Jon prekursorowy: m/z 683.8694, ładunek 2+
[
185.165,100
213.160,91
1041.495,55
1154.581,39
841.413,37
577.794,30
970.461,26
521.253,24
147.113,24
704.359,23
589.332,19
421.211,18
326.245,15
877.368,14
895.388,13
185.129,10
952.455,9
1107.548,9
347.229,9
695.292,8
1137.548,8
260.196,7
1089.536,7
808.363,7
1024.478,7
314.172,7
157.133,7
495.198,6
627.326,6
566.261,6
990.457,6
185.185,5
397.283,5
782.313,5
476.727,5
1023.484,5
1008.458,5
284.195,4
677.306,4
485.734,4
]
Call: LVIAEHDNQSIK
Match confidence: near certain, 99%
Modifications: none
Elemental formula: C59H99N17O20
Monoisotopic mass: 1365.7252 Da
Bond coverage: 10 of 11
Species: Cupriavidus metallidurans
Cleavage: one end was not made by the enzyme
Residues the ladder does not order: N8-Q9
Annotated peaks:
- 147.113: y1
- 157.133: int IA-CO
- 185.129: int IA
- 185.165: a2
- 213.160: b2
- 260.196: y2
- 284.195: int VIA
- 314.172: int IAE
- 326.245: b3
- 347.229: y3
- 397.283: b4
- 421.211: y7^2
- 476.727: y8-H2O^2
- 485.734: y8^2
- 495.198: int HDNQ
- 521.253: y9^2
- 577.794: y10^2
- 589.332: y5
- 627.326: y11^2
- 704.359: y6
- 841.413: y7
- 952.455: y8-H2O
- 970.461: y8
- 1023.484: y9-H2O
- 1024.478: y9-NH3
- 1041.495: y9
- 1089.536: b10-H2O
- 1107.548: b10
- 1137.548: y10-NH3
- 1154.581: y10

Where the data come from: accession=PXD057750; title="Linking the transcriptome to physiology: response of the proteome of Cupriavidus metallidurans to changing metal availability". The sample comes from Cupriavidus metallidurans CH34. Sample details: medium: Tris-buffered mineral salt medium with sodium gluconate. Peptides were generated by digestion with trypsin. Precursors were fragmented using HCD; instrument: Orbitrap Exploris 480.